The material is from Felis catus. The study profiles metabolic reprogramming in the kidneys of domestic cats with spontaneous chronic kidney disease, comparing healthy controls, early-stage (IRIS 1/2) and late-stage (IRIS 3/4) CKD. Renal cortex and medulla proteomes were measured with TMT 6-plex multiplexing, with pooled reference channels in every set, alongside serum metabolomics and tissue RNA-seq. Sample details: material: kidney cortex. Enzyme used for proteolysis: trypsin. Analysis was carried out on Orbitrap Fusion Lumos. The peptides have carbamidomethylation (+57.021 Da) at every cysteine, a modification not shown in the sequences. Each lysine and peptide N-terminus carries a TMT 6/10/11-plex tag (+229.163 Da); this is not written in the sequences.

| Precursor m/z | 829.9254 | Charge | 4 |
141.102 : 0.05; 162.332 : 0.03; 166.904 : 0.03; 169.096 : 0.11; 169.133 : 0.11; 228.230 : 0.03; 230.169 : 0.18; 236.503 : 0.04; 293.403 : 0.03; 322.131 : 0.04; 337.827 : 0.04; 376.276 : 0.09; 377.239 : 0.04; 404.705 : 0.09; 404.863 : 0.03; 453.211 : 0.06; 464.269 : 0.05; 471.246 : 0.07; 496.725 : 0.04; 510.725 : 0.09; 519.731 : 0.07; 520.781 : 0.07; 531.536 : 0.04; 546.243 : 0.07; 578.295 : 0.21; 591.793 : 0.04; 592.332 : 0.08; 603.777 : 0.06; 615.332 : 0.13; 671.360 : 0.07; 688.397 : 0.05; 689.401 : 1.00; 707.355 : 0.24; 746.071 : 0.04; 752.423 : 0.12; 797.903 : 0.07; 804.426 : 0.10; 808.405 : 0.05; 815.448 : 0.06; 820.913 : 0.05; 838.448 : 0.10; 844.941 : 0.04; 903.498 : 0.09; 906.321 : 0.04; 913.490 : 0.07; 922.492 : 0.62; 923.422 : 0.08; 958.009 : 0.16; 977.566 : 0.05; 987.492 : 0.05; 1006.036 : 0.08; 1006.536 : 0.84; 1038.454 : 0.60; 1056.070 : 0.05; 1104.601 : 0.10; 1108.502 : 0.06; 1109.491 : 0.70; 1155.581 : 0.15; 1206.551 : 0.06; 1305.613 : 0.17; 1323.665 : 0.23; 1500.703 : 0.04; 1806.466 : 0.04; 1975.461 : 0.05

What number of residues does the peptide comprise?
Peptide length = 25 residues.

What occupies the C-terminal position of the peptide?
That is lysine (K).

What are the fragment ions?
141.102 (AP-CO internal), 169.096 (AP internal), 230.169 (cleaved tag), 376.276 (y1), 377.239 (b1), 464.269 (b2), 592.332 (b3), 615.332 (y13+++), 671.360 (y15+++), 688.397 (y8++), 689.401 (y4), 707.355 (b4), 752.423 (y9++), 804.426 (y5), 808.405 (b5), 838.448 (y11++), 903.498 (y6), 913.490 (y13-H2O++), 922.492 (y13++), 923.422 (b6), 958.009 (y14++), 1006.536 (y15++), 1038.454 (b7), 1056.070 (y16++), 1104.601 (y17++), 1109.491 (b8), 1206.551 (b9), 1305.613 (b10)

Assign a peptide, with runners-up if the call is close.
FSQDTDDAPVPAPAGDQKDVDPSEK
Probability correct: 0.99
Other possibilities: none close

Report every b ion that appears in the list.
b1, b2, b3, b4, b5, b6, b7, b8, b9 and b10.

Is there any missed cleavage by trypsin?
The number of missed sites is 1: after K18.

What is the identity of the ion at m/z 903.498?
m/z: 903.498 | Ion: y6 | Description: the last 6 residues (VDPSEK), charge 1+

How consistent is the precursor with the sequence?
Theoretical m/z 829.9252; mass error +0.3 ppm.